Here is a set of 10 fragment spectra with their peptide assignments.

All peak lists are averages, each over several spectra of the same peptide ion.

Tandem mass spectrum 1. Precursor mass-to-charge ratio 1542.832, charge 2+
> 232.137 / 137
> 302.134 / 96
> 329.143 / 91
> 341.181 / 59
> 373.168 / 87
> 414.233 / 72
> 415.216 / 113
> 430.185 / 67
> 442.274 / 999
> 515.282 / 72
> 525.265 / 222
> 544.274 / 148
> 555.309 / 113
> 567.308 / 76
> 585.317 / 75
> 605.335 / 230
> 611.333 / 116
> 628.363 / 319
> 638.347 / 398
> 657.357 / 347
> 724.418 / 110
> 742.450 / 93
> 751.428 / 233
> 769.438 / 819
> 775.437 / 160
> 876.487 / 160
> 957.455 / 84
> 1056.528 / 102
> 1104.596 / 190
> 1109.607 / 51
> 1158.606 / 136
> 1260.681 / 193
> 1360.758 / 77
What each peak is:
232.137 y2
302.134 internal-TEA
329.143 internal-EAAG
341.181 internal-PAAT
373.168 internal-TEAA
415.216 b4
442.274 y4
525.265 b6-H2O
605.335 y5
638.347 b7-H2O
751.428 b8-H2O
769.438 b8
775.437 y7
876.487 y8
1104.596 y10
1109.607 b12
1158.606 y25 2+
1260.681 y12
Interpretation: LTEAAGLLPAATGGASSSAVVGVLDTGLYPIGR, probability 90%
Formula: C136H226N36O45

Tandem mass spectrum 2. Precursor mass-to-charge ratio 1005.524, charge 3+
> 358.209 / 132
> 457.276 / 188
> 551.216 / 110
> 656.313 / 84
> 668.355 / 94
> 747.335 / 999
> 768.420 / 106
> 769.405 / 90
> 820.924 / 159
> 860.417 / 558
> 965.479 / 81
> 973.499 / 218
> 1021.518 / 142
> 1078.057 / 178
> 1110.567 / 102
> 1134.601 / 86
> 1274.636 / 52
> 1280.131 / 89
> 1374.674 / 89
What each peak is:
358.209 b3
457.276 b4
551.216 y4
668.355 internal-PLQTDL
747.335 y6
768.420 b7
820.924 y14 2+
860.417 y7
973.499 y8
1110.567 b10
1374.674 b12
Interpretation: MLIVPDVQDVYTPLQTDLILPVSEC[Carbamidomethyl]R, probability 90%
Formula: C134H220N32O42S2

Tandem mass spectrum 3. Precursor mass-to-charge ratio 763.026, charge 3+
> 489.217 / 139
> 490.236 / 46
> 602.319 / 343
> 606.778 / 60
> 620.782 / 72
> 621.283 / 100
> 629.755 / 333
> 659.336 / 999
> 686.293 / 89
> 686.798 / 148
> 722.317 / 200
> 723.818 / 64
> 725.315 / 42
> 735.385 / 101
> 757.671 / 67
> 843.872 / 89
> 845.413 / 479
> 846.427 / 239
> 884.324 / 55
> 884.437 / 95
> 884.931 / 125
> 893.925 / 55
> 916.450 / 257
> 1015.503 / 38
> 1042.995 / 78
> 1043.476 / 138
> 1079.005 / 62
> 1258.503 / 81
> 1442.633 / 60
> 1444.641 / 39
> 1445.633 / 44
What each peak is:
602.319 y6
629.755 b11 2+
659.336 y7
686.293 b12 2+
686.798 b12 2+ iso1
845.413 y8
846.427 y8 iso1
884.437 y16 2+
884.931 y16 2+ iso1
916.450 y9
1042.995 y19 2+
1258.503 b11
1442.633 b13
Interpretation: MAAMDPHEFVELAWGLADAGR, probability 90%
Formula: C101H151N27O30S2 | Species: Zea mays

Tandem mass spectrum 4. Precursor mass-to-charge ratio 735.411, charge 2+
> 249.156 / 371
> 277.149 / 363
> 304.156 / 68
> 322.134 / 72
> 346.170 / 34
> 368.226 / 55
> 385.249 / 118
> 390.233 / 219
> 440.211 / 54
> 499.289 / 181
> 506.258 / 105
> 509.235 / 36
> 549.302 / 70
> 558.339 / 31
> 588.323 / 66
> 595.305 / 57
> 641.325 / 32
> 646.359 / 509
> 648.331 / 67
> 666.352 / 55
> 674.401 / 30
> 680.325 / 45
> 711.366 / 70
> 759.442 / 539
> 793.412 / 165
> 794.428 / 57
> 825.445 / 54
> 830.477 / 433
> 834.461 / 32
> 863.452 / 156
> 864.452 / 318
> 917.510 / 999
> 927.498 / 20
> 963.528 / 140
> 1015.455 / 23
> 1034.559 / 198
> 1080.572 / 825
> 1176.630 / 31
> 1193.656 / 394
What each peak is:
249.156 a2
277.149 b2
322.134 internal-YSA
368.226 y3-NH3
385.249 y3
390.233 b3
440.211 internal-YLY
499.289 y4
588.323 y10-H2O 2+
646.359 y5
711.366 b6
759.442 y6
830.477 y7
917.510 y8
1080.572 y9
1176.630 y10-NH3
1193.656 y10
Interpretation: LYLYSALFNPLR, probability 99%
Formula: C72H108N16O17

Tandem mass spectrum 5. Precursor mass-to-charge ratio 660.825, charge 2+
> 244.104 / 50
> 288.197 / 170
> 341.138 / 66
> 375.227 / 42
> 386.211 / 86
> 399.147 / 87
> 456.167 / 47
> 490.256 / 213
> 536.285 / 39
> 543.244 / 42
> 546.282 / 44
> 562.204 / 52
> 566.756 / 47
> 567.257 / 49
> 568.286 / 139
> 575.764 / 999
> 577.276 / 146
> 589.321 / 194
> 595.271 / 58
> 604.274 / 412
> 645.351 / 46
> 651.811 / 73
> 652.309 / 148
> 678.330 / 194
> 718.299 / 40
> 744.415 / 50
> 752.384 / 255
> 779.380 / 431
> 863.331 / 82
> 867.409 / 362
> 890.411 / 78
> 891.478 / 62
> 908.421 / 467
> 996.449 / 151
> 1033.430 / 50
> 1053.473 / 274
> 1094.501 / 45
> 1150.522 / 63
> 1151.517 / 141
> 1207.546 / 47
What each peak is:
288.197 y2
341.138 internal-GPGE
399.147 internal-PGED
490.256 y4
562.204 internal-PGEDY
566.756 y10-H2O 2+
567.257 y10-NH3 2+
575.764 y10 2+
589.321 y5
595.271 y11-H2O 2+
604.274 y11 2+
651.811 precursor-H2O 2+
652.309 precursor-NH3 2+
752.384 y6
867.409 y7
996.449 y8
1033.430 b10
1053.473 y9
1150.522 y10
1207.546 y11
Interpretation: LGPGEDYVSDLR, probability 99%
Formula: C57H89N15O21

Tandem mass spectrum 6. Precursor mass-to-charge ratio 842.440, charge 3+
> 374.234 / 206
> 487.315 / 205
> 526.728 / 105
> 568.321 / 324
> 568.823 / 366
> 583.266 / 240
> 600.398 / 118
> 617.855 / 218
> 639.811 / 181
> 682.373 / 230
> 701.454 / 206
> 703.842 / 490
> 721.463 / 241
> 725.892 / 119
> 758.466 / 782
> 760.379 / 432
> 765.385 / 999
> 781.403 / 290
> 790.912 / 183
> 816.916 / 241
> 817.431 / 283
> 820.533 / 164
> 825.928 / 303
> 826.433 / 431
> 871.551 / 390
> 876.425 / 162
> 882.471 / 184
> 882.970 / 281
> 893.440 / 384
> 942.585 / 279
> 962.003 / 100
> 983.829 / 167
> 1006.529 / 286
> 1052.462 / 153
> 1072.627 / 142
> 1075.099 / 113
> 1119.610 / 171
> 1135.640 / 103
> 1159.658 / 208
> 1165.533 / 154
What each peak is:
526.728 b10 2+
583.266 b11 2+
639.811 b12 2+
703.842 b13 2+
760.379 b14 2+
765.385 y7
816.916 b15 2+
817.431 b15 2+ iso1
876.425 y8-NH3
893.440 y8
1006.529 y9
1052.462 b10
1119.610 y10
1165.533 b11
Interpretation: NVGHEIAESDLLQLLQPFGMVSK, probability 90%
Formula: C112H181N29O35S

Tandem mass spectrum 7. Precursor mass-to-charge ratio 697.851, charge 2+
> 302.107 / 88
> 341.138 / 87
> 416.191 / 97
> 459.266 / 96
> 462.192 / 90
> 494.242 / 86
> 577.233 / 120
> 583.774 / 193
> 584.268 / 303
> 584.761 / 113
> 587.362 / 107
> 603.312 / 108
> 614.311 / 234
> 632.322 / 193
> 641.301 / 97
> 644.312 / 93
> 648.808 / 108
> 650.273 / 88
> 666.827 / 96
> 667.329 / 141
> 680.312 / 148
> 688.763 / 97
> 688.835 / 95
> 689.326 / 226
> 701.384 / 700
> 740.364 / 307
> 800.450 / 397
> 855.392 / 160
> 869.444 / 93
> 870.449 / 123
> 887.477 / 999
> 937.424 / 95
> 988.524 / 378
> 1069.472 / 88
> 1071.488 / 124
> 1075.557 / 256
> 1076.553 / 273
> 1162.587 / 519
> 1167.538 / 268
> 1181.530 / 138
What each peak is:
632.322 y12 2+
688.835 precursor-H2O 2+
689.326 precursor-NH3 2+
701.384 y6
800.450 y7
870.449 y8-NH3
887.477 y8
988.524 y9
1075.557 y10
1076.553 y10 iso1
1162.587 y11
Interpretation: MTSSTSVDINLAR, probability 99%
Formula: C56H99N17O22S

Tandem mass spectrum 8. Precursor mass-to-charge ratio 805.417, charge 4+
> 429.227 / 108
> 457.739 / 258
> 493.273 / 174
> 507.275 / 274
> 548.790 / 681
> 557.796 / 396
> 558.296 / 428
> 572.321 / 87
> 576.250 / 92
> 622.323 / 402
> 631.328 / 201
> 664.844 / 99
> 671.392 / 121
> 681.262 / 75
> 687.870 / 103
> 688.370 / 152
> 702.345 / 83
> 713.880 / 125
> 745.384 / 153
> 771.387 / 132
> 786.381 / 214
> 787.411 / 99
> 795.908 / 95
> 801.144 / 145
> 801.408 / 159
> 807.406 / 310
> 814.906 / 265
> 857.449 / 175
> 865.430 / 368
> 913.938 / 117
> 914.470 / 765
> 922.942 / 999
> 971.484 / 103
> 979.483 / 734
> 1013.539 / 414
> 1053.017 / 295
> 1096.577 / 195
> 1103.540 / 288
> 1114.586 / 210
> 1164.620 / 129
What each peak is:
429.227 b8 2+
457.739 b9 2+
507.275 b10 2+
548.790 b11-H2O 2+
557.796 b11 2+
558.296 b11 2+ iso1
572.321 b5
622.323 b12-H2O 2+
631.328 b12 2+
671.392 b6
687.870 b13 2+
688.370 b13 2+ iso1
702.345 y19 3+
713.880 y13 2+
745.384 b14 2+
771.387 y14 2+
795.908 b15 2+
801.144 precursor-NH3 4+
801.408 precursor-NH3 4+ iso1
814.906 y15 2+
857.449 b8
865.430 y16 2+
913.938 y17-H2O 2+
914.470 b9
922.942 y17 2+
979.483 y18 2+
1013.539 b10
1053.017 y19 2+
1096.577 b11-H2O
1103.540 y20 2+
1114.586 b11
1164.620 y11
Interpretation: LIHHAVDAGVTFLDTSDVYGPHTNEVLLGK, probability 90%
Formula: C145H224N38O45 | Species: Zea mays

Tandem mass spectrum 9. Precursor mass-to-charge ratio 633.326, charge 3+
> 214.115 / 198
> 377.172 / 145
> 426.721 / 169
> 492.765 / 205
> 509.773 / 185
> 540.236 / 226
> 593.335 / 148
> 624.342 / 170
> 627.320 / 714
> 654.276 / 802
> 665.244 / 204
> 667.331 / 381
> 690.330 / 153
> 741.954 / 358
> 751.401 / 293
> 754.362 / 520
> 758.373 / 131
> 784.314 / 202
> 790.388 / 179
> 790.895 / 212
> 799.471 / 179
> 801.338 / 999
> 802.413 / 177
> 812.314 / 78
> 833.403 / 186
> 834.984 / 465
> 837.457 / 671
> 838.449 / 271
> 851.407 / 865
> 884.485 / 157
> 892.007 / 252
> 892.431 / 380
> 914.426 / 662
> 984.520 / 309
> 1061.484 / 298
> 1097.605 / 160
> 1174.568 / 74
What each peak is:
214.115 b2
377.172 y3
492.765 b9 2+
540.236 y4
627.320 b6
654.276 y5
784.314 y6-NH3
801.338 y6
837.457 b8
838.449 b8 iso1
914.426 y7
984.520 b9
1061.484 y8
1097.605 b10
1174.568 y9
Interpretation: NVKPGMPLFLFNYSDR, probability 99%
Formula: C88H132N22O23S

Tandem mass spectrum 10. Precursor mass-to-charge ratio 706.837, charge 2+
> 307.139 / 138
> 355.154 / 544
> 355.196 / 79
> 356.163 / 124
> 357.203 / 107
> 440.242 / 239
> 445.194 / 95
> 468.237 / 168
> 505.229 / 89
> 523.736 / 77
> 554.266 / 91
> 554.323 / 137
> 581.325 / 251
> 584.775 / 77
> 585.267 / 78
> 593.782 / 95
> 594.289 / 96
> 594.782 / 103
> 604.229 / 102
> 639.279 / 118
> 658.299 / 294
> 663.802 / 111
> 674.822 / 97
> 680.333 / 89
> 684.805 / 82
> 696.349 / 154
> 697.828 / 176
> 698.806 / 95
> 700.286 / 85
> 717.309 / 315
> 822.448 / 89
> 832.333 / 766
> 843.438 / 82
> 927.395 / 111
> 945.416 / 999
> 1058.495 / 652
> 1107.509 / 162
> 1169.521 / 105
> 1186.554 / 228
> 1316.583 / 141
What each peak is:
307.139 y2
355.154 b3
356.163 b3 iso1
440.242 a4
468.237 b4
581.325 b5
584.775 y9-H2O 2+
585.267 y9-NH3 2+
593.782 y9 2+
594.289 y9 2+ iso1
594.782 y9 2+ iso2
604.229 y4
658.299 y10 2+
696.349 b6
697.828 precursor-H2O 2+
700.286 y5-NH3
717.309 y5
832.333 y6
927.395 y7-H2O
945.416 y7
1058.495 y8
1169.521 y9-NH3
1186.554 y9
Interpretation: PEQILDLC[Carbamidomethyl]HC[Carbamidomethyl]K, probability 99%
Formula: C59H97N17O19S2

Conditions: Taxonomy: Zea mays. The fragments were produced by CID.